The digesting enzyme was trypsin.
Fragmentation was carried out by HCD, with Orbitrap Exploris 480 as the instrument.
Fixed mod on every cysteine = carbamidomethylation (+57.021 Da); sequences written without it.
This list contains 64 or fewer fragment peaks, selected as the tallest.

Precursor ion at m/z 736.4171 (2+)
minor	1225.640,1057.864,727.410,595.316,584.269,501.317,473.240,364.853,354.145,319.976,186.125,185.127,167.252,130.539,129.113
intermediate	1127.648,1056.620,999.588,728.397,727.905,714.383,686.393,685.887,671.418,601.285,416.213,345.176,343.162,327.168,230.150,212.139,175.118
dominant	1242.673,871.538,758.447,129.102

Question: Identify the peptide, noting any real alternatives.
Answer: TKDAGQISGLNVLR, confident, 99%

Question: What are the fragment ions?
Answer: 129.113 [imm. R]; 175.118 [y1]; 212.139 [b2-H2O]; 230.150 [b2]; 327.168 [b3-H2O]; 345.176 [b3]; 416.213 [b4]; 473.240 [b5]; 501.317 [y4]; 584.269 [b6-NH3]; 601.285 [b6]; 671.418 [y6]; 685.887 [y13++]; 686.393 [y13++ isotope]; 714.383 [b7]; 727.410 [parent-H2O++]; 727.905 [parent-NH3++]; 758.447 [y7]; 871.538 [y8]; 999.588 [y9]; 1056.620 [y10]; 1127.648 [y11]; 1225.640 [y12-NH3]; 1242.673 [y12]